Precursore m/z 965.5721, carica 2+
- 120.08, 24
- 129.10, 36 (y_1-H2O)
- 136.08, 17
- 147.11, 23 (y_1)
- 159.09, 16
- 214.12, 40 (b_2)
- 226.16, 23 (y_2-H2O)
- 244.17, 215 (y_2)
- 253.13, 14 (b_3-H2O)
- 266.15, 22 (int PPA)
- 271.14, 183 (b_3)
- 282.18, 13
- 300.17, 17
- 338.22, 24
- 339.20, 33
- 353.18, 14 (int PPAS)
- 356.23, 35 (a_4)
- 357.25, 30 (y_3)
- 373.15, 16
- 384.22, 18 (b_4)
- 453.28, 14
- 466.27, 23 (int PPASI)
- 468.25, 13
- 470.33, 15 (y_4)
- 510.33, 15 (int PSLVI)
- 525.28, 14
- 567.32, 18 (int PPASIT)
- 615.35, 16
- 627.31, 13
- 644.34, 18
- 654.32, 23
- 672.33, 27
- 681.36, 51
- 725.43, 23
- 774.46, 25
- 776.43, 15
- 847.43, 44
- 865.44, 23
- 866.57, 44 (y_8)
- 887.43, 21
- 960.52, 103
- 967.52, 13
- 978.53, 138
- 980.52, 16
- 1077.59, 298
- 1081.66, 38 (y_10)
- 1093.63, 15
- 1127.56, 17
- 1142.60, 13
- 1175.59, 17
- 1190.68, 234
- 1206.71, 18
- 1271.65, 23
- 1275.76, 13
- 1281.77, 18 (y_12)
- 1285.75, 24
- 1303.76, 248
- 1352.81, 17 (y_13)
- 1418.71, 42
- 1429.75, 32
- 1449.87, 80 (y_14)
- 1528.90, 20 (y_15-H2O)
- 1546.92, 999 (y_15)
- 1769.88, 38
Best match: VNGLPPASITNPSLVIIPK
P(correct): 99%
Mods: none | Chemical formula: C89H152N22O25 | Theoretical neutral mass: 1929.1299 Da | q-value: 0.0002 | Order not fixed by the main ion series: V1-N2, S8-I9, T10-N11, P12-V15

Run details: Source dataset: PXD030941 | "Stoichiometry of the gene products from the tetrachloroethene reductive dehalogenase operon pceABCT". Sonication lysis, ultracentrifugation into soluble and membrane fractions, RapiGest, reduction/alkylation, Trypsin/LysC digestion, C18 stage tip; nanoLC C18 150 min gradient on Orbitrap Exploris 480, DDA top10 HCD. Peptides were generated by digestion with trypsin. What were the spectra measured on? Orbitrap Exploris 480.